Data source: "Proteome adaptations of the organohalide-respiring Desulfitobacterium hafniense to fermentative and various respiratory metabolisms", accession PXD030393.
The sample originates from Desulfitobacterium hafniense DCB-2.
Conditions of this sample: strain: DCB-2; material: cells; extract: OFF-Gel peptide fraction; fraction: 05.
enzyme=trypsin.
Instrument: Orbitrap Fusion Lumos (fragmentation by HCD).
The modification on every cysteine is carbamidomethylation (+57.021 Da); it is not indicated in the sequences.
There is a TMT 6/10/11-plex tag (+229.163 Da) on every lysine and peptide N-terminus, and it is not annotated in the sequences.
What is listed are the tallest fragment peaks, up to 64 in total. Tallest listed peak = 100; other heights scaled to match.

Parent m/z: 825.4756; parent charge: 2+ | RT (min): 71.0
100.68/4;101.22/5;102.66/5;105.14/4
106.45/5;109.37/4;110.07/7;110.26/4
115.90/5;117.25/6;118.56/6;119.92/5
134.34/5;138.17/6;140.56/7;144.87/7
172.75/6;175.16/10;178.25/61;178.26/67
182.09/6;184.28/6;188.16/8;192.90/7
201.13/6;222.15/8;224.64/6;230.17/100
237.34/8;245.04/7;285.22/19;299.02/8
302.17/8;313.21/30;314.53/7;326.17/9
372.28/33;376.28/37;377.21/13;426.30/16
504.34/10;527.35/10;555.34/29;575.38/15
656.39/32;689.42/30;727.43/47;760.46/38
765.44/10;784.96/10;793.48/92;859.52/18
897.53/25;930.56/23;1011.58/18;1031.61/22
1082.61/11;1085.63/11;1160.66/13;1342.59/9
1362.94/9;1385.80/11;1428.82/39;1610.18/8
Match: M[+15.9949]IETAVANAQK (0.99)
Modifications: oxidation on M1
Calculated mass: 1648.9224 Da
Mass error: +8.6 ppm
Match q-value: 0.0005
From protein: Methyltransferase type 11 (Dhaf_0334, B8G0Y2)
Fragment annotation: 230.17 -> whole tag, 793.48 -> precursor-CH4SO^2, 727.43 -> b5-CH4SO, 760.46 -> y5, 376.28 -> y1, 656.39 -> b4-CH4SO, 689.42 -> y4, 555.34 -> b3-CH4SO, 897.53 -> b7-CH4SO, 930.56 -> y7, 1031.61 -> y8, 1011.58 -> b8-CH4SO, 859.52 -> y6, 426.30 -> b2-CH4SO, 575.38 -> y3, 377.21 -> b1, 1160.66 -> y9, 1082.61 -> b9-CH4SO, 504.34 -> y2